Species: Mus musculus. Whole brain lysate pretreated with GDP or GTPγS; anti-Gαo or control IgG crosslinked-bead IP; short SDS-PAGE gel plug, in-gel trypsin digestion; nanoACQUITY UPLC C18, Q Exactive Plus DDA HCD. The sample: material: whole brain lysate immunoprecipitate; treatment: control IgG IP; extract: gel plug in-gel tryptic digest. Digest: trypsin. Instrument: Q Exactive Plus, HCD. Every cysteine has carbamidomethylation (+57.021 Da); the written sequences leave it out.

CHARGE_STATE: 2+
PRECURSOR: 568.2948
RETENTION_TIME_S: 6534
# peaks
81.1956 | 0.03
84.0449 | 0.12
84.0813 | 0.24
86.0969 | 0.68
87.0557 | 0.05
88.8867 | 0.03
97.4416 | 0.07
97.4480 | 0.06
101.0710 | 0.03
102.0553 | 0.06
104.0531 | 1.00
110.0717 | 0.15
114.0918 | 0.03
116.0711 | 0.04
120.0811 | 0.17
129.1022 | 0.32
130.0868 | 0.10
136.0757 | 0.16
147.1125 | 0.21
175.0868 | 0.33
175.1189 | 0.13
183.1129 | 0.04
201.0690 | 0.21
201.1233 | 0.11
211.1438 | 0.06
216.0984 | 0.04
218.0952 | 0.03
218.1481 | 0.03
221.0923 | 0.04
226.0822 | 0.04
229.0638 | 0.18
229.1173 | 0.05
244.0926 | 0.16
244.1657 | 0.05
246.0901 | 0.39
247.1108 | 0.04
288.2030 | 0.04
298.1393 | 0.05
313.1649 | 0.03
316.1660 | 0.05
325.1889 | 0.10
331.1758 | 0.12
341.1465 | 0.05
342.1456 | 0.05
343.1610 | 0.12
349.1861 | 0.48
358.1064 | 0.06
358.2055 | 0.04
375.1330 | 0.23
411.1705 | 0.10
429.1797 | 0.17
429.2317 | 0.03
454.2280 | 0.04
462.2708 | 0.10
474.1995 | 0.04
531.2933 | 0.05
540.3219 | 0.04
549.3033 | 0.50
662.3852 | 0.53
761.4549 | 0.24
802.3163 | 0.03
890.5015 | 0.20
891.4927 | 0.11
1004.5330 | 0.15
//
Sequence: MNTVLDSSLR [very likely, 85%]
Modifications: none | Formula: C46H82N14O17S | Precursor mass error: +4.2 ppm | Intensity explained: 35% | Species: Mus musculus | Order not shown by the fragments: T3-D6
Peak identities:
imm. L/I 86.0969
imm. N 87.0557
imm. M 104.0531
y1+ 175.1189
a2+ 218.0952
b2-NH3+ 229.0638
b2+ 246.0901
y2+ 288.2030
y3-NH3+ 358.2055
b4-NH3+ 429.1797
int(TVLD) 429.2317
y4+ 462.2708
y8+ 890.5015
y9+ 1004.5330